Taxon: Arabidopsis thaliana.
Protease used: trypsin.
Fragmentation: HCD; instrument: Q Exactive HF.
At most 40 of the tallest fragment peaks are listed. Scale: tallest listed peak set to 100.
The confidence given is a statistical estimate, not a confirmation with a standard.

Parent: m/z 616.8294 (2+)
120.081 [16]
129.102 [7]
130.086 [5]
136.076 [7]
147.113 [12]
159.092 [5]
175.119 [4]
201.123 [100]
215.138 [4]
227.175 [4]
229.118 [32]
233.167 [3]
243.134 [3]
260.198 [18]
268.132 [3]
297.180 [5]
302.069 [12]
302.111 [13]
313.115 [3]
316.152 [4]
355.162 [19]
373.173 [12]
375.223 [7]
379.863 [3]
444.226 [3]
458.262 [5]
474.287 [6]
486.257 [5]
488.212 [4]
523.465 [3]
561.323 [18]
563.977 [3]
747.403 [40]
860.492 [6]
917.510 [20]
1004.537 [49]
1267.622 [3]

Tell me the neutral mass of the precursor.
1231.644 Da = 2 × (m/z − 1.00728).

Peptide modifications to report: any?
No, there is none to report.

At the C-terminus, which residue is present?
K (lysine).

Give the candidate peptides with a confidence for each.
DLSGLWSVDLK, 99%

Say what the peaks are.
147.113  y1
260.198  y2
375.223  y3
474.287  y4
561.323  y5
747.403  y6
860.492  y7
917.510  y8
1004.537  y9
229.118  b2
316.152  b3
373.173  b4
486.257  b5
129.102  y1-H2O
130.086  y1-NH3
355.162  b4-H2O
201.123  a2
458.262  a5
444.226  int SGLW
488.212  int WSVD
159.092  immonium W

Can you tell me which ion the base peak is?
For m/z 201.123, the assignment is a2: the first 2 residues (DL), charge 1+, minus CO.

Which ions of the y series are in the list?
y1, y2, y3, y4, y5, y6, y7, y8 and y9.